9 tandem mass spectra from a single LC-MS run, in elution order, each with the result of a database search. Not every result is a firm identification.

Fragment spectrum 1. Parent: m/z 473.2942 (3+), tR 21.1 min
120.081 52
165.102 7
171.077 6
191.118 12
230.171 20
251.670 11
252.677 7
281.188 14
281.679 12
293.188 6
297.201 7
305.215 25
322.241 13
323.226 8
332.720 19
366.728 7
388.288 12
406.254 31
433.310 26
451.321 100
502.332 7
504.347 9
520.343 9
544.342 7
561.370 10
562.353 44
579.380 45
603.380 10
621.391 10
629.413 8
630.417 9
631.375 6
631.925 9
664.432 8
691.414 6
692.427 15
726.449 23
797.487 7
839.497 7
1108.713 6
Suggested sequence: (+304.21)-KSTAFQK(+304.21)
Estimated confidence: 0.70
Could also be: K(+304.21)STAFQK(+304.21) - 0.15
From protein: Myosin-binding protein C, cardiac-type (Mybpc3, O70468)
Fragment ions, taking the likeliest candidate:
120.081 52 immonium F
165.102 7 ?
171.077 6 ?
191.118 12 ?
230.171 20 ?
251.670 11 b2-H2O++
252.677 7 ?
281.188 14 ?
281.679 12 y2-NH3++
293.188 6 ?
297.201 7 ?
305.215 25 cleaved tag
322.241 13 ?
323.226 8 ?
332.720 19 ?
366.728 7 ?
388.288 12 ?
406.254 31 ?
433.310 26 b1
451.321 100 y1
502.332 7 b2-H2O
504.347 9 ?
520.343 9 b2
544.342 7 ?
561.370 10 y2-H2O
562.353 44 y2-NH3
579.380 45 y2
603.380 10 b3-H2O
621.391 10 b3
629.413 8 ?
630.417 9 ?
631.375 6 ?
631.925 9 ?
664.432 8 a4
691.414 6 ?
692.427 15 b4
726.449 23 y3
797.487 7 y4
839.497 7 b5
1108.713 6 ?

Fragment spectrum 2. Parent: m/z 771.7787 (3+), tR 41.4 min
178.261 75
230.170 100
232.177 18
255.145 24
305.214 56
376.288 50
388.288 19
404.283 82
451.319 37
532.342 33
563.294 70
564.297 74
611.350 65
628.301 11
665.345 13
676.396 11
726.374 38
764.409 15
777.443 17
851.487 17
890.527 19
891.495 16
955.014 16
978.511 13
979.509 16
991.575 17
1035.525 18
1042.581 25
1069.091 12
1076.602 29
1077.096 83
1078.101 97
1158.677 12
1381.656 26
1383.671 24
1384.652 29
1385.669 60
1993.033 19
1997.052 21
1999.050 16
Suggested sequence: (+304.21)-VQGSTLTYK(+304.21)DC(+57.02)K(+304.21) selected as M+1
Estimated confidence: 0.99
Could also be: none in contention
Formula: C83[13C]21H173N19[15N]6O30S; Bonds covered: 10 of 11; From protein: Mth938 domain-containing protein (Aamdc, Q8R0P4)
Fragment ions:
178.261 75 ?
230.170 100 ?
232.177 18 ?
255.145 24 ?
305.214 56 cleaved tag
376.288 50 a1
388.288 19 ?
404.283 82 b1
451.319 37 y1
532.342 33 b2
563.294 70 ?
564.297 74 ?
611.350 65 y2
628.301 11 ?
665.345 13 ?
676.396 11 b4
726.374 38 y3
764.409 15 ?
777.443 17 b5
851.487 17 b10++
890.527 19 b6
891.495 16 ?
955.014 16 y11++
978.511 13 ?
979.509 16 ?
991.575 17 b7
1035.525 18 ?
1042.581 25 ?
1069.091 12 ?
1076.602 29 ?
1077.096 83 ?
1078.101 97 ?
1158.677 12 y4
1381.656 26 ?
1383.671 24 ?
1384.652 29 ?
1385.669 60 ?
1993.033 19 ?
1997.052 21 ?
1999.050 16 ?

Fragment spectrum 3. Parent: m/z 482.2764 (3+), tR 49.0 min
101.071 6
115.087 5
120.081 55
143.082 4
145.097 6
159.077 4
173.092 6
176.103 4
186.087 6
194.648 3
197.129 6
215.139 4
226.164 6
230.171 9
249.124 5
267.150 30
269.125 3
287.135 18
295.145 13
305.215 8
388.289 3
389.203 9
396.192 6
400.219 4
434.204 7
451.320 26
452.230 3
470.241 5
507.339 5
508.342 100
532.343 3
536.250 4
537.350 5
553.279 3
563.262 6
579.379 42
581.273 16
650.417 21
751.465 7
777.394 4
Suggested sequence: FFTGQITAAGK(+304.21)
Estimated confidence: 0.99
Could also be: none in contention
Formula: C61[13C]7H106N14[15N]2O18; Error: +1.9 ppm; Bonds covered: 8 of 10; From protein: NAD(P) transhydrogenase, mitochondrial (Nnt, Q61941)
Fragment ions:
101.071 6 immonium Q
115.087 5 internal AA-CO
120.081 55 immonium F
143.082 4 internal AA
145.097 6 internal TA-CO
159.077 4 internal TG
173.092 6 internal TA
176.103 4 ?
186.087 6 internal GQ
194.648 3 ?
197.129 6 internal IT-H2O
215.139 4 internal IT
226.164 6 y1++
230.171 9 ?
249.124 5 internal FT
267.150 30 a2
269.125 3 internal TGQ-H2O
287.135 18 internal TGQ
295.145 13 b2
305.215 8 cleaved tag
388.289 3 ?
389.203 9 ?
396.192 6 b3
400.219 4 internal TGQI
434.204 7 internal FTGQ
451.320 26 y1
452.230 3 ?
470.241 5 ?
507.339 5 ?
508.342 100 y2
532.343 3 ?
536.250 4 ?
537.350 5 ?
553.279 3 a5
563.262 6 b5-H2O
579.379 42 y3
581.273 16 b5
650.417 21 y4
751.465 7 y5
777.394 4 b7-H2O

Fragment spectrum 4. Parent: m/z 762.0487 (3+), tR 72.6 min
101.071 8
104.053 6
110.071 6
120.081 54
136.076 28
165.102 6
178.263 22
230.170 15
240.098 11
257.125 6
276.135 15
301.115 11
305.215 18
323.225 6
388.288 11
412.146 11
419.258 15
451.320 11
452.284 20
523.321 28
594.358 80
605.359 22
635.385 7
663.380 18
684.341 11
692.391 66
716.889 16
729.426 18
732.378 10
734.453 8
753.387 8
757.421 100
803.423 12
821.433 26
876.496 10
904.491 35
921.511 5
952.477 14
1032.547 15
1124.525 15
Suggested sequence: (+304.21)-FAAYFQQGDMESN(-17.03)GK(+304.21)
Estimated confidence: 0.75
Could also be: none in contention
Fragment ions:
101.071 8 immonium Q
104.053 6 immonium M
110.071 6 ?
120.081 54 immonium F
136.076 28 immonium Y
165.102 6 ?
178.263 22 ?
230.170 15 ?
240.098 11 ?
257.125 6 internal QQ
276.135 15 internal FQ
301.115 11 internal QGD
305.215 18 cleaved tag
323.225 6 ?
388.288 11 ?
412.146 11 ?
419.258 15 ?
451.320 11 y1
452.284 20 b1
523.321 28 b2
594.358 80 b3
605.359 22 y3
635.385 7 ?
663.380 18 ?
684.341 11 ?
692.391 66 y4
716.889 16 ?
729.426 18 a4
732.378 10 ?
734.453 8 ?
753.387 8 ?
757.421 100 b4
803.423 12 y5-H2O
821.433 26 y5
876.496 10 a5
904.491 35 b5
921.511 5 ?
952.477 14 y6
1032.547 15 b6
1124.525 15 y8

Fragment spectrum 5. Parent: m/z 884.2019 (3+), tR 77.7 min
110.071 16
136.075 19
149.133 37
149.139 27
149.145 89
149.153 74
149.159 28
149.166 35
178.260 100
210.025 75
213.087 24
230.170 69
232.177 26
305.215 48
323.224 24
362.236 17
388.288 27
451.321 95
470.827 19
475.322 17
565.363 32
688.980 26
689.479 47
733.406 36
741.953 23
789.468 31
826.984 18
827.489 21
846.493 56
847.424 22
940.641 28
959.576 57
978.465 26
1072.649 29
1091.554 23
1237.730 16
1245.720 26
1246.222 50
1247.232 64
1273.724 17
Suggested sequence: (+304.21)-GLEELLIGGSHLK(+304.21)ENK(+304.21) selected as M+1
Estimated confidence: 0.99
Could also be: none in contention
Formula: C100[13C]21H204N24[15N]6O34; Bonds covered: 9 of 15; From protein: Collagen alpha-1(VI) chain (Col6a1, Q04857)
Fragment ions:
110.071 16 immonium H
136.075 19 ?
149.133 37 ?
149.139 27 ?
149.145 89 ?
149.153 74 ?
149.159 28 ?
149.166 35 ?
178.260 100 ?
210.025 75 ?
213.087 24 ?
230.170 69 ?
232.177 26 ?
305.215 48 cleaved tag
323.224 24 ?
362.236 17 b1
388.288 27 ?
451.321 95 y1
470.827 19 ?
475.322 17 b2
565.363 32 y2
688.980 26 ?
689.479 47 ?
733.406 36 b4
741.953 23 ?
789.468 31 y9++
826.984 18 ?
827.489 21 ?
846.493 56 b5
847.424 22 ?
940.641 28 ?
959.576 57 b6
978.465 26 ?
1072.649 29 b7
1091.554 23 ?
1237.730 16 ?
1245.720 26 ?
1246.222 50 ?
1247.232 64 ?
1273.724 17 b10

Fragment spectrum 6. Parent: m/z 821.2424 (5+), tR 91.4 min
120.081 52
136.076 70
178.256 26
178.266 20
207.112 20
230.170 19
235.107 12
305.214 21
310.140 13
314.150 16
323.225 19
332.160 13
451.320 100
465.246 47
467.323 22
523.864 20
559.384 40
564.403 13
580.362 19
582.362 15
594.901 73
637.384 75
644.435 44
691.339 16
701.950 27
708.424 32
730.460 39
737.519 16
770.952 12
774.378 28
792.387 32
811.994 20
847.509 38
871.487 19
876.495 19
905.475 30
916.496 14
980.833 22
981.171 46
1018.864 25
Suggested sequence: (+304.21)-K(+304.21)PVIAAVN(+0.98)GYALGGGC(+57.02)ELAM(+15.99)MC(+57.02)DIIYAGEK(+304.21) selected as M+1
Estimated confidence: 0.90
Could also be: none in contention
Formula: C162[13C]21H297N37[15N]6O53S4; Bonds covered: 15 of 29; From protein: Enoyl-CoA hydratase, mitochondrial (Echs1, Q8BH95)
Fragment ions:
120.081 52 ?
136.076 70 immonium Y
178.256 26 ?
178.266 20 ?
207.112 20 internal YA-CO
230.170 19 ?
235.107 12 internal YA
305.214 21 cleaved tag
310.140 13 ?
314.150 16 ?
323.225 19 ?
332.160 13 ?
451.320 100 y1
465.246 47 ?
467.323 22 b3++
523.864 20 b4++
559.384 40 b5++
564.403 13 ?
580.362 19 y2
582.362 15 ?
594.901 73 b6++
637.384 75 y3
644.435 44 b7++
691.339 16 ?
701.950 27 b8++
708.424 32 y4
730.460 39 b9++
737.519 16 b1
770.952 12 ?
774.378 28 ?
792.387 32 ?
811.994 20 b10++
847.509 38 b11++
871.487 19 y5
876.495 19 ?
905.475 30 ?
916.496 14 ?
980.833 22 ?
981.171 46 ?
1018.864 25 ?

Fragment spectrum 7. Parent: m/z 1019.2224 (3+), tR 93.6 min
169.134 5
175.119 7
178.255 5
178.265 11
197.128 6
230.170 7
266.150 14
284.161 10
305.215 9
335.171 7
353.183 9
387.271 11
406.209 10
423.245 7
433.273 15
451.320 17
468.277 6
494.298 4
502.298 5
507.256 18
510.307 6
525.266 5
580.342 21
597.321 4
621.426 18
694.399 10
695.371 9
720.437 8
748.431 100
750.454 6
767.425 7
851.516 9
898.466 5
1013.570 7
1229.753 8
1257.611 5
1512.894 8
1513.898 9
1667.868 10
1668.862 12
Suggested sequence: (+304.21)-YEGLMGK(+304.21)PSILTYQYAEDVIR selected as M+1
Estimated confidence: 0.90
Could also be: none in contention
Formula: C127[13C]14H222N28[15N]4O40S; Bonds covered: 9 of 20; From protein: Haloacid dehalogenase-like hydrolase domain-containing 5 (Hdhd5, Q91WM2)
Fragment ions:
169.134 5 ?
175.119 7 y1
178.255 5 ?
178.265 11 ?
197.128 6 ?
230.170 7 ?
266.150 14 ?
284.161 10 ?
305.215 9 cleaved tag
335.171 7 ?
353.183 9 ?
387.271 11 y3
406.209 10 ?
423.245 7 ?
433.273 15 ?
451.320 17 ?
468.277 6 b1
494.298 4 ?
502.298 5 y4
507.256 18 ?
510.307 6 ?
525.266 5 ?
580.342 21 ?
597.321 4 b2
621.426 18 ?
694.399 10 b7++
695.371 9 ?
720.437 8 ?
748.431 100 ?
750.454 6 ?
767.425 7 b4
851.516 9 ?
898.466 5 b5
1013.570 7 ?
1229.753 8 ?
1257.611 5 y10
1512.894 8 ?
1513.898 9 ?
1667.868 10 y14
1668.862 12 y14 isotope

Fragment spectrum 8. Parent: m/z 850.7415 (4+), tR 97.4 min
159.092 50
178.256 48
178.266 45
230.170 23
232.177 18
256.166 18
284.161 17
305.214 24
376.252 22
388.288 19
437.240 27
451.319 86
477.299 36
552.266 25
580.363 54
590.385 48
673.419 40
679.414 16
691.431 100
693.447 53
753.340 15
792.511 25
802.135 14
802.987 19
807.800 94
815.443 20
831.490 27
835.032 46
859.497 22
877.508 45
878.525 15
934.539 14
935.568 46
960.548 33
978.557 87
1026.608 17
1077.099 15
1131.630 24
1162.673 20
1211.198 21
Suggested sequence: (+304.21)-ATLTWTPPLEDGGSPIK(+304.21)AYVLEK(+304.21) selected as M+1
Estimated confidence: 0.99
Could also be: none in contention
Formula: C139[13C]21H255N29[15N]6O44; Bonds covered: 14 of 22; From protein: Titin (Ttn, A2ASS6)
Fragment ions:
159.092 50 immonium W
178.256 48 ?
178.266 45 ?
230.170 23 ?
232.177 18 ?
256.166 18 ?
284.161 17 ?
305.214 24 cleaved tag
376.252 22 b1
388.288 19 ?
437.240 27 internal PPLE
451.319 86 y1
477.299 36 b2
552.266 25 internal PPLED
580.363 54 y2
590.385 48 b3
673.419 40 b4-H2O
679.414 16 ?
691.431 100 b4
693.447 53 y3
753.340 15 ?
792.511 25 y4
802.135 14 ?
802.987 19 ?
807.800 94 y17+++
815.443 20 ?
831.490 27 ?
835.032 46 y9++
859.497 22 b5-H2O
877.508 45 b5
878.525 15 ?
934.539 14 ?
935.568 46 y12++
960.548 33 b6-H2O
978.557 87 b6
1026.608 17 y6
1077.099 15 ?
1131.630 24 ?
1162.673 20 y16++
1211.198 21 y17++

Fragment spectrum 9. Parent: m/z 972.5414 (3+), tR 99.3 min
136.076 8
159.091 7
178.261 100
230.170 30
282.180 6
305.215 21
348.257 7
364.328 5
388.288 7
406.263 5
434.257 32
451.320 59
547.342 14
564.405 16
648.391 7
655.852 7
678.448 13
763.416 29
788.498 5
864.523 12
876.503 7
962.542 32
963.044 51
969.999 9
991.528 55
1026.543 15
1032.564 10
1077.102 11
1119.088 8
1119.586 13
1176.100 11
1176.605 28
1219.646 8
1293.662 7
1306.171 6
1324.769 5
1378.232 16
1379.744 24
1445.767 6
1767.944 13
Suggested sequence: (+304.21)-ELTDLDYRPIAMQSLWNIK(+304.21) selected as M+1
Estimated confidence: 0.90
Could also be: (+304.21)-ELTDLDYRPIAMQ(+0.98)SLWNIK(+304.21) - 0.10
Formula: C120[13C]14H214N28[15N]4O37S; Bonds covered: 11 of 18; From protein: Phosphatidylinositol 3,4,5-trisphosphate 5-phosphatase 2 (Inppl1, Q6P549)
Fragment ions, taking the likeliest candidate:
136.076 8 immonium Y
159.091 7 immonium W
178.261 100 ?
230.170 30 ?
282.180 6 internal PIA
305.215 21 cleaved tag
348.257 7 ?
364.328 5 ?
388.288 7 ?
406.263 5 a1
434.257 32 b1
451.320 59 y1
547.342 14 b2
564.405 16 y2
648.391 7 b3
655.852 7 b8++
678.448 13 y3
763.416 29 b4
788.498 5 ?
864.523 12 y4
876.503 7 b5
962.542 32 y13++
963.044 51 y13++ isotope
969.999 9 ?
991.528 55 b6
1026.543 15 ?
1032.564 10 ?
1077.102 11 ?
1119.088 8 b16++
1119.586 13 b16++ isotope
1176.100 11 b17++
1176.605 28 b17++ isotope
1219.646 8 ?
1293.662 7 b8-NH3
1306.171 6 ?
1324.769 5 ?
1378.232 16 ?
1379.744 24 ?
1445.767 6 ?
1767.944 13 ?

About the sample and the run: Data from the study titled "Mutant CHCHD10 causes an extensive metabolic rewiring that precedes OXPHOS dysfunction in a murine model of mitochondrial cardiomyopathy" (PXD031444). The sample was prepared from Mus musculus. The study asks how mutant CHCHD10 drives metabolic rewiring and the mitochondrial integrated stress response in the heart before bioenergetic failure. Heart tissue from CHCHD10 knock-in mutant mice and wild-type controls was profiled by proteomics. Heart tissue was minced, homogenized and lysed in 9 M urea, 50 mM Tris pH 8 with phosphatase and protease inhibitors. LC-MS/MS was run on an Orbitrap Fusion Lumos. Recorded for this sample: material: heart. Digest: trypsin. Note that the data were acquired on Orbitrap Fusion Lumos with HCD fragmentation.